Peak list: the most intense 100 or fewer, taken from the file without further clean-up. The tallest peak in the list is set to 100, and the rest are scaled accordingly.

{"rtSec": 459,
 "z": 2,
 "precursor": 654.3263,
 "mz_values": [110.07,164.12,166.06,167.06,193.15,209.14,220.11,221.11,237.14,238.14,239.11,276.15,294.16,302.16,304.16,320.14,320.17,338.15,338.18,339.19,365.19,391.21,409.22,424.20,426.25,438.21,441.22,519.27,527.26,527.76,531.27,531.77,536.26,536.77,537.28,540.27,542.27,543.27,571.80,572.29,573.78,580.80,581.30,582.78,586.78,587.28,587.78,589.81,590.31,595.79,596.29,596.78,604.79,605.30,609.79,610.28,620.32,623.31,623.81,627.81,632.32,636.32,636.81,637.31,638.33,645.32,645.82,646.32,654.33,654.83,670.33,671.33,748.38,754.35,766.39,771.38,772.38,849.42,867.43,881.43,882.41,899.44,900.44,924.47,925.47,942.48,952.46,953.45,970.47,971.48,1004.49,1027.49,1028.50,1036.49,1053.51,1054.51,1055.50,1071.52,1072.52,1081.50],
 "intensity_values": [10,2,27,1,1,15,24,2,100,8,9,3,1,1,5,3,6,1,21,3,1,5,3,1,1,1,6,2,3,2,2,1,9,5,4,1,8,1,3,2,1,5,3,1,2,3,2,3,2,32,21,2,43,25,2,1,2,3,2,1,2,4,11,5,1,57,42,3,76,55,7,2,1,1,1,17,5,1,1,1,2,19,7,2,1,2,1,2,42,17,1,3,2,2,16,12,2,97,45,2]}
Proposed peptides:
1) VHTAQTQTHRE [almost certain]
Theoretical neutral mass: 1306.6378 Da | Error: +0.2 ppm | Bonds covered: 10 of 10 | Observed mass: 1306.638 Da
Interpreted peaks: 110.07 = imm. H; 209.14 = a2+; 237.14 = b2+; 238.14 = b2+ M+1; 239.11 = int. HT; 304.16 = y2+; 320.17 = b3-H2O+; 338.18 = b3+; 339.19 = b3+ M+1; 391.21 = b4-H2O+; 409.22 = b4+; 424.20 = y3-NH3+; 438.21 = int. HTAQ; 441.22 = y3+; 519.27 = b5-H2O+; 527.26 = y9-H2O++; 527.76 = y9-H2O++ M+1; 536.26 = y9++; 536.77 = y9++ M+1; 537.28 = b5+; 542.27 = y4+; 543.27 = y4+ M+1; 571.80 = b10-H2O++; 572.29 = b10-H2O++ M+1; 580.80 = b10++; 581.30 = b10++ M+1; 595.79 = y10-H2O++; 596.29 = y10-H2O++ M+1; 604.79 = y10++; 605.30 = y10++ M+1; 620.32 = b6-H2O+; 638.33 = b6+; 645.32 = precursor-H2O++; 645.82 = precursor-H2O++ M+1; 654.33 = precursor++; 654.83 = precursor++ M+1; 670.33 = y5+; 671.33 = y5+ M+1; 748.38 = b7-H2O+; 754.35 = y6-NH3+; 766.39 = b7+; 771.38 = y6+; 772.38 = y6+ M+1; 849.42 = b8-H2O+; 867.43 = b8+; 881.43 = y7-H2O+; 882.41 = y7-NH3+; 899.44 = y7+; 900.44 = y7+ M+1; 952.46 = y8-H2O+; 953.45 = y8-NH3+; 970.47 = y8+; 971.48 = y8+ M+1; 1004.49 = b9+; 1053.51 = y9-H2O+; 1054.51 = y9-H2O+ M+1; 1071.52 = y9+; 1072.52 = y9+ M+1

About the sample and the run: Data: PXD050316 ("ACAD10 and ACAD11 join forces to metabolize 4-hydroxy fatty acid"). Sampled organism(s): Homo sapiens. Proteins were digested with Glu-C. Fragmentation by HCD; spectra measured on Orbitrap Fusion Lumos.